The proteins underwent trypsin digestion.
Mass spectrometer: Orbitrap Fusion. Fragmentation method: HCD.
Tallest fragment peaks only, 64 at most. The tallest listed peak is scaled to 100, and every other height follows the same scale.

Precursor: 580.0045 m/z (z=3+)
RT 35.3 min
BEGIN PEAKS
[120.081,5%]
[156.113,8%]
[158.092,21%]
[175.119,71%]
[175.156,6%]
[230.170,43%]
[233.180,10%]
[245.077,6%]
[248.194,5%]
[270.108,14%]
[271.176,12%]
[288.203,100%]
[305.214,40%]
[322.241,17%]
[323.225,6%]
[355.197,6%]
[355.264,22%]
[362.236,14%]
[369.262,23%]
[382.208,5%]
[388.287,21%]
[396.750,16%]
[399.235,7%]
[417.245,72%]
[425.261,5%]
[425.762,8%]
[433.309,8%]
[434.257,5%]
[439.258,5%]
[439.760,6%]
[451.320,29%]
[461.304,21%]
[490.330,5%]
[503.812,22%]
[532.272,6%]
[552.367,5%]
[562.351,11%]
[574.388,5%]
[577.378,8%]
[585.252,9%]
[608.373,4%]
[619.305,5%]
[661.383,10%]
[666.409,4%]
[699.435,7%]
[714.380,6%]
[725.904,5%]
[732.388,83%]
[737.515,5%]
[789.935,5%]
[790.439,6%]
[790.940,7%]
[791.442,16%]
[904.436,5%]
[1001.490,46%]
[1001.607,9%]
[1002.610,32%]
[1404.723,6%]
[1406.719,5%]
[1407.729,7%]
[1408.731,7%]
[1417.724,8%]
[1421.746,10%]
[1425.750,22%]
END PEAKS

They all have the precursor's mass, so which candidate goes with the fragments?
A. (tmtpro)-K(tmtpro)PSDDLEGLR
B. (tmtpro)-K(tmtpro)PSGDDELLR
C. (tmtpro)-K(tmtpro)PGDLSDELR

C = (tmtpro)-K(tmtpro)PGDLSDELR. b and y ions matched to peaks: 8 for A, 8 for B and 13 for C.

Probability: 0.99
Fragment annotation: y1 +R 175.119 | y2 +L 288.203 | y3 +E 417.245 | y4 +D 532.272 | y5 +S 619.305 | y6 +L 732.388 | y8 +GD 904.436 | y9 +P 1001.490 | b1 +(tmtpro)-K(tmtpro) 737.515 | b1++ 369.262 | b4++ +PGD 503.812 | b7++ +LSD 661.383 | b8++ +E 725.904 | y1-NH3 158.092 | y2-NH3 271.176 | y3-H2O 399.235 | y6-H2O 714.380 | int. DE 245.077 | int. PGD 270.108 | int. PGDLSD 585.252 | cleaved tag 305.214